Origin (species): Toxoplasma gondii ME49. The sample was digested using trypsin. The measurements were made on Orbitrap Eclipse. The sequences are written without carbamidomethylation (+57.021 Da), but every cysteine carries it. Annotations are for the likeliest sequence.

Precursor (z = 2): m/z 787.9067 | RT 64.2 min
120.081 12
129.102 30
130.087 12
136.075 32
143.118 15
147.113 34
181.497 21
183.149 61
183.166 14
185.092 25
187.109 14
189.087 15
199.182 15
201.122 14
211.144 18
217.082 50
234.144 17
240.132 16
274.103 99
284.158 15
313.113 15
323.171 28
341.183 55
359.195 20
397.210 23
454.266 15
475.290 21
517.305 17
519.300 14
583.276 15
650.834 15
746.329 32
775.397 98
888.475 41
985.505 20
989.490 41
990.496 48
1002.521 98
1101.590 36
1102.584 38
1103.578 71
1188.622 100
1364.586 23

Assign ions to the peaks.
y1 +K (147.113) | y4 +NTL (475.290) | y7 +GQD (775.397) | y8 +L (888.475) | y9 +N (1002.521) | y10 +V (1101.590) | y11 +S (1188.622) | b2 +TD (217.082) | b3 +G (274.103) | y1-H2O (129.102) | y1-NH3 (130.087) | a2 (189.087) | internal-SV (187.109) | internal-LS (201.122) | y10 isotope (1102.584)

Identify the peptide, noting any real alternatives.
TDGLSVNLGQDNTLK
ID confidence: secure, 99%

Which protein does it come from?
Rhomboid-like protease 4 (ROM4, Q695T8), residues 25 to 39 (shared; other genes: 1).

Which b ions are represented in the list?
b2 and b3.

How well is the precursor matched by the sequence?
+2.6 ppm, based on a calculated m/z of 787.9047.

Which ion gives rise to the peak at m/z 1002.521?
It is y9 at m/z 1002.521: the last 9 residues (NLGQDNTLK), charge 1+.